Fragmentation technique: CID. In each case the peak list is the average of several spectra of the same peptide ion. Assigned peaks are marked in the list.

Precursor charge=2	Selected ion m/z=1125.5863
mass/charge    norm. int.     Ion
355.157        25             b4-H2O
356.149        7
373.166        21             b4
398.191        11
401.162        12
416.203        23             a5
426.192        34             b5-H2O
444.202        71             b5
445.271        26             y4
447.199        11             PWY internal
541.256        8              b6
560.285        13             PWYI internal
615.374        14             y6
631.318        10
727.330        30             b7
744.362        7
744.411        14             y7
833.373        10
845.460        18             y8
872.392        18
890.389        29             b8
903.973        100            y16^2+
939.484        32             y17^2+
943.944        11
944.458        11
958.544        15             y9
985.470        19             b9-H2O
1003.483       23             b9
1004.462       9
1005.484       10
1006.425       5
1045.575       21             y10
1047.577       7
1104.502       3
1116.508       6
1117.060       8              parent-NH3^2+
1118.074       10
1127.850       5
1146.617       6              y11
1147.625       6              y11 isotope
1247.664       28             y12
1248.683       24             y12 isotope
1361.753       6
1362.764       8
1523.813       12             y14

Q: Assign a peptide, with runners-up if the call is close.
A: AN[Deamidated]SVAPWYITTSLTEGILANK (very high)

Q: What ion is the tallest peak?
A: The peak at m/z 903.973 is y16^2+: the last 16 residues (PWYITTSLTEGILANK), charge 2+.

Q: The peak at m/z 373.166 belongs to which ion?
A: m/z 373.166 represents b4, namely the first 4 residues (ANSV), charge 1+.

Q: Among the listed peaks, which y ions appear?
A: y4, y6, y7, y8, y9, y10, y11, y12, y14, y16 and y17.

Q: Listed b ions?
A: b4, b5, b6, b7, b8 and b9.